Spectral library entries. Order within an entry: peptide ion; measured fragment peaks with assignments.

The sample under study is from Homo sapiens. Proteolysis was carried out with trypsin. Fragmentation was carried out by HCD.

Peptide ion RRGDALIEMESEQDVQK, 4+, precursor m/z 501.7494
101.071	15	immonium Q
102.055	31	immonium E
104.053	17	immonium M
129.066	9	?
129.102	18	y1-H2O
130.086	12	y1-NH3
147.112	20	y1
157.096	7	?
159.091	8	?
183.149	10	?
185.092	6	?
199.071	6	ES-H2O internal
201.123	22	?
217.081	5	ES internal
243.132	12	b4++
257.160	6	y2-H2O
258.144	8	y2-NH3
264.151	7	?
275.170	8	y2
286.150	10	?
333.191	12	?
335.193	15	b6++
371.240	7	?
374.239	4	y3
377.738	7	?
391.735	22	b7++
399.235	32	?
416.261	30	?
417.193	5	?
434.239	13	?
442.258	8	?
456.255	100	b8++
488.242	21	?
489.265	10	y4
495.254	5	?
495.588	6	?
499.298	11	?
507.778	6	?
510.266	5	?
521.776	32	b9++
527.293	58	?
533.307	10	?
572.299	6	?
586.296	27	b10++
600.298	8	y5-NH3
617.326	12	y5
620.808	10	b11-H2O++
628.353	4	?
629.817	7	b11++
630.396	7	?
646.344	8	?
662.350	12	?
691.007	4	?
694.338	5	b12++
702.874	4	?
703.386	5	?
746.364	5	y6
775.419	12	?
791.391	15	?
815.873	7	b14++
816.378	8	y7-NH3
833.397	17	y7
878.425	11	?
975.479	13	?
ID confidence: almost certain, 99%

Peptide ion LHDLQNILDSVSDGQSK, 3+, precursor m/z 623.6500
101.071	8	immonium Q
102.055	10	?
110.071	13	immonium H
120.081	23	?
129.102	26	y1-H2O
130.086	11	y1-NH3
136.076	19	?
143.118	14	?
147.113	20	y1
155.081	5	?
157.134	9	?
159.112	8	SV-CO internal
185.128	6	?
187.108	6	SV internal
197.128	8	?
199.108	7	?
199.180	6	?
200.139	7	?
201.123	11	DL-CO internal
203.066	7	DS internal
227.102	14	?
229.118	11	DL internal
234.144	15	y2
251.150	13	b2
284.124	5	?
298.140	6	LDS-H2O internal
312.155	5	?
316.150	6	LDS internal
340.148	9	?
352.672	15	b6-NH3++
361.185	21	b6++
366.177	12	b3
386.704	6	?
395.223	9	?
403.729	14	?
409.215	8	b7-NH3++
411.187	5	?
417.726	16	b7++
419.224	29	y4
479.260	12	b4
508.786	5	?
509.289	13	?
530.773	9	?
531.275	48	?
534.250	15	y5
607.320	27	b5
621.283	86	y6
676.339	5	?
704.336	12	b6-NH3
720.352	20	y7
721.361	100	b6
736.375	7	?
806.458	9	?
807.381	34	y8
817.420	8	b7-NH3
834.444	66	b7
904.396	11	y9-H2O
922.409	71	y9
947.526	7	b8
964.495	7	?
981.958	12	?
1035.494	34	y10
1061.540	9	?
1131.578	10	b10-H2O
ID confidence: almost certain, 99%

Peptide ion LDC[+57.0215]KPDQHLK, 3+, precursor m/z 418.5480
102.055	5	?
110.071	11	immonium H
129.102	100	y1-H2O
130.086	20	y1-NH3
133.043	8	immonium C(cam)
133.061	15	?
136.061	7	?
136.075	8	?
141.102	6	?
147.113	23	y1
157.133	64	?
171.149	6	?
183.113	14	?
185.128	65	?
201.123	16	a2
229.118	11	b2
248.070	6	?
256.163	6	?
259.036	5	?
260.196	13	y2
271.122	10	?
272.105	12	?
276.064	16	?
289.132	13	?
290.143	11	?
290.645	23	?
326.164	8	?
353.197	5	?
366.850	13	?
381.984	7	?
385.214	5	?
397.255	6	y3
399.995	16	?
410.548	6	?
433.243	11	y7++
476.216	6	?
478.200	8	PDQH internal
482.225	6	?
485.719	5	?
491.575	7	?
497.719	5	b8++
504.751	7	y8-NH3++
508.228	6	?
508.575	6	?
513.263	39	y8++
514.251	6	?
515.282	10	?
516.284	13	?
524.601	9	?
525.318	12	y4
561.770	6	y9-H2O++
562.264	11	y9-NH3++
570.776	54	y9++
572.289	6	?
579.281	19	?
580.283	34	?
586.315	8	?
587.323	15	?
591.289	14	PDQHL internal
650.318	10	?
651.319	25	?
719.387	7	y6-H2O
737.393	86	y6
865.485	10	y7
ID confidence: almost certain, 99%

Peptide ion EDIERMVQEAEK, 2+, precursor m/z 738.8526
101.071	12	immonium Q
102.055	24	a1
120.081	16	?
129.102	74	y1-H2O
130.086	49	y1-NH3
147.112	96	y1
155.082	9	?
157.097	10	?
159.076	7	?
167.081	12	?
171.076	8	?
185.092	14	?
201.086	13	EA internal
217.082	7	a2
240.134	16	?
245.077	16	b2
254.113	7	?
258.109	11	QE internal
258.145	52	y2-H2O
276.155	40	y2
301.186	23	?
312.155	11	?
347.192	52	y3
388.220	8	?
458.223	8	y4-H2O
459.208	11	y4-NH3
476.234	21	y4
495.752	11	y8++
501.236	13	b8++
565.759	23	b9++
567.778	9	?
587.271	9	y5-NH3
604.297	19	y5
616.818	100	y10++
643.305	10	b5
674.333	15	y11++
691.343	10	?
692.345	15	?
703.352	9	?
729.847	76	precursor-H2O++
733.384	10	?
734.390	12	?
774.347	9	b6
791.391	9	?
821.418	7	?
834.400	8	y7
845.411	11	a7
855.402	14	b7-H2O
873.411	41	b7
886.439	8	?
904.484	12	?
973.477	10	y8-NH3
1001.469	35	b8
1086.511	8	?
1102.513	17	y9-NH3
1112.494	10	b9-H2O
1130.514	58	b9
1134.544	12	?
1173.554	14	a10
1201.546	55	b10
1302.597	18	a11
1312.560	8	?
1330.592	72	b11
1348.624	11	?
ID confidence: almost certain, 99%

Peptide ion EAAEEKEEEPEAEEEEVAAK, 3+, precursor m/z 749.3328
102.055	38	a1
129.102	26	y1-H2O
147.112	17	y1
155.081	15	?
173.092	38	a2
183.076	16	b2-H2O
199.107	19	EP-CO internal
201.086	51	b2
210.026	8	?
218.150	17	y2
226.119	10	?
227.102	58	EP internal
240.134	8	EK-H2O internal
241.081	10	EE-H2O internal
254.113	8	b3-H2O
258.144	9	EK internal
259.092	13	EE internal
272.122	8	b3
289.186	28	y3
298.139	15	PEA internal
330.129	7	AEE internal
383.156	10	b4-H2O
388.136	7	EEE internal
388.255	13	y4
409.173	6	?
427.180	11	EPEA internal
498.219	11	?
512.197	8	b5-H2O
516.230	20	EEKE internal
517.300	13	y5
556.227	6	PEAEE internal
592.277	17	y11-H2O++
601.281	100	y11++
645.270	12	?
646.344	22	y6
652.308	9	?
710.345	12	?
716.021	36	?
716.815	7	?
735.033	6	?
743.042	6	?
743.363	16	?
743.710	18	?
769.333	9	b7-H2O
774.313	6	?
775.383	49	y7
787.339	6	b7
842.415	10	?
845.343	11	?
886.413	7	y8-H2O
898.372	20	b8-H2O
904.423	36	y8
913.364	9	?
916.388	14	b8
923.404	10	?
975.459	64	y9
987.925	8	y17++
1009.416	12	?
1023.451	14	y18++
1027.418	41	b9-H2O
1045.429	28	b9
1104.502	19	y10
1201.551	30	y11
1253.495	8	?
ID confidence: almost certain, 99%